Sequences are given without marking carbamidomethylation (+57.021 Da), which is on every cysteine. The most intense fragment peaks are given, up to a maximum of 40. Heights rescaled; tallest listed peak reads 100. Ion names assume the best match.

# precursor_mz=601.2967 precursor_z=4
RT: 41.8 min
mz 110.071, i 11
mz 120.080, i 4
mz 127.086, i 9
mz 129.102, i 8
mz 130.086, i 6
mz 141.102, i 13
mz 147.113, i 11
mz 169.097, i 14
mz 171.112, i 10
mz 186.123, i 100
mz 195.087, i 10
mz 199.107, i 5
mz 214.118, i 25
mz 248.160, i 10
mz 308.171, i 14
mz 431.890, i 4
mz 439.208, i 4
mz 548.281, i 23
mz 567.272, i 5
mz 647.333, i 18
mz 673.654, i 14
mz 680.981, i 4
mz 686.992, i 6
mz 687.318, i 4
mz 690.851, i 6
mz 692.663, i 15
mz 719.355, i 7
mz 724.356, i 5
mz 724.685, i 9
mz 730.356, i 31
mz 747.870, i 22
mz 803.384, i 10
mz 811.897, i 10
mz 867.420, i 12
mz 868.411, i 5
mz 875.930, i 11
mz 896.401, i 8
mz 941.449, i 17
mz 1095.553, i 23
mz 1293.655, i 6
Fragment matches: y1 +K at 147.113 | y2 +T at 248.160 | y9 at 1095.553 | y9^2 at 548.281 | y11 +PT at 1293.655 | y11^2 at 647.333 | y11^3 at 431.890 | y12^2 +S at 690.851 | y13^2 +G at 719.355 | y14^2 +G at 747.870 | y15^2 +Q at 811.897 | y16^2 +Q at 875.930 | y17^2 +M at 941.449 | y18^3 +H at 673.654 | y19^3 +G at 692.663 | y20^3 +L at 730.356 | b2 +NV at 214.118 | y1-H2O at 129.102 | y1-NH3 at 130.086 | y15-NH3^2 at 803.384 | y16-NH3^2 at 867.420 | a2 at 186.123 | internal LG at 171.112 | internal GH at 195.087 | internal PT at 199.107 | internal LGH at 308.171 | internal LGHM at 439.208 | imm H at 110.071 | imm F at 120.080
Match: NVLGHMQQGGSPTPFDRNFATK
Confidence in the match: high, 99%
Mass error: -0.8 ppm; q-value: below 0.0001

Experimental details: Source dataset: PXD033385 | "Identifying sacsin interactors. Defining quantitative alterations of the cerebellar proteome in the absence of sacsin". The study covers Homo sapiens and Mus musculus. Sample conditions: strain: C57BL/6; material: cerebellum; genotype: wild type; extract: whole tissue lysate (8 M urea); method: Orbitrap Exploris 480. Proteins were cut into peptides with trypsin. These are HCD spectra.